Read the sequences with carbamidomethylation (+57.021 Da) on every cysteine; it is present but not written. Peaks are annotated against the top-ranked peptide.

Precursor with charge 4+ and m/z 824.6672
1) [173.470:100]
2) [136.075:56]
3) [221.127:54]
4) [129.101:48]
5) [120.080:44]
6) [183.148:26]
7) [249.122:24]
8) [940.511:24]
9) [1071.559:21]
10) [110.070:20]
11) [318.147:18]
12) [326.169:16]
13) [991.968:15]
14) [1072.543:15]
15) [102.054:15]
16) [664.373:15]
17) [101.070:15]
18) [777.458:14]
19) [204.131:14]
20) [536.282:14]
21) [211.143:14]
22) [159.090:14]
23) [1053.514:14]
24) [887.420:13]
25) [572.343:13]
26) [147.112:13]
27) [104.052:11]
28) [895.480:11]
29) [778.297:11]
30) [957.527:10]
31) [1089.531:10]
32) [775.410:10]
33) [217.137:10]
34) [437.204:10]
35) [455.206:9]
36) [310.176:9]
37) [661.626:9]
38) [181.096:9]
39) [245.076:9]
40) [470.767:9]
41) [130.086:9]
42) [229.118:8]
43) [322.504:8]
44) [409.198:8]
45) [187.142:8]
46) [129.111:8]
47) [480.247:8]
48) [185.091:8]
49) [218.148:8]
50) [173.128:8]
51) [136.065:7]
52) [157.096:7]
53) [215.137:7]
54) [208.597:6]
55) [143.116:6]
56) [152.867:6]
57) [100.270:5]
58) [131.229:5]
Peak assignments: 147.112: y1; 204.131: y2; 480.247: y4; 991.968: y16++; 664.373: b6; 777.458: b7; 940.511: b8; 470.767: b8++; 1071.559: b9; 536.282: b9++; 129.101: y1-H2O; 130.086: y1-NH3; 1089.531: y9-NH3; 326.169: internal PID; 778.297: internal PIDEYC; 101.070: immonium Q; 102.054: immonium E; 104.052: immonium M; 110.070: immonium H; 120.080: immonium F; 136.075: immonium Y
Candidate sequences: {"KHGLEVIYMIEPIDEYCVQQLKEFEGK": 0.90}
PTMs: only the fixed ones
Formula: C149H231N35O45S2
Theoretical neutral mass: 3294.6305 Da
Matched intensity: 44%
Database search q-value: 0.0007
Taxon: Homo sapiens

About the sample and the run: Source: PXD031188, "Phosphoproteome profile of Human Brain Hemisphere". Sample origin: Homo sapiens. Phosphoproteome map of neuroanatomical regions of the human brain, comparing left and right hemispheres and regions. Tissue from each region and hemisphere was phospho-enriched and analysed by label-free LC-MS/MS. The peptides come from proteins digested with trypsin. For these measurements the instrument was Orbitrap Fusion and fragmentation was done by HCD.